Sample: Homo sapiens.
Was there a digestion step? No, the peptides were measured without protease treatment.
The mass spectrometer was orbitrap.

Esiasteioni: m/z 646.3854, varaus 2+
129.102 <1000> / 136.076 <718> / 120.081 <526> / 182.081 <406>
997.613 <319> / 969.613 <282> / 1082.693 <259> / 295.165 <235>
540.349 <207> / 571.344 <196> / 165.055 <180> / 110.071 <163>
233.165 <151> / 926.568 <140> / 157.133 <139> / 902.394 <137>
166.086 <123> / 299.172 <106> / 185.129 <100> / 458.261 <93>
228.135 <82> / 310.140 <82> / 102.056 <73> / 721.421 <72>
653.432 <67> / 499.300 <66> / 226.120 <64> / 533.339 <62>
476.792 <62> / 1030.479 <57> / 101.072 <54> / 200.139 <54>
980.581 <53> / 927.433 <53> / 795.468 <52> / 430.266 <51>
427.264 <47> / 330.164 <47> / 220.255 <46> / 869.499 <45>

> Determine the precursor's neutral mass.
By the relation M = (m/z − 1.00728) × 2, M is 1290.756 Da.

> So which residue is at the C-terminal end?
The residue is tyrosine (Y).

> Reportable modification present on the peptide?
Modifications to report: none.

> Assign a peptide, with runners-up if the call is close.
KSEILKNLALY - 0.99

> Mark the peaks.
imm(E): 102.056
imm(Y): 136.076
y_1: 182.081
y_2: 295.165
NLA internal: 299.172
SEI internal: 330.164
KNLA internal: 427.264
a_4: 430.266
b_4: 458.261
b_9²⁺: 499.300
b_5: 571.344
y_6: 721.421
b_7-H2O: 795.468
b_8: 926.568
a_9: 969.613
b_9-NH3: 980.581
b_9: 997.613

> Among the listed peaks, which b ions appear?
b4, b5, b8 and b9.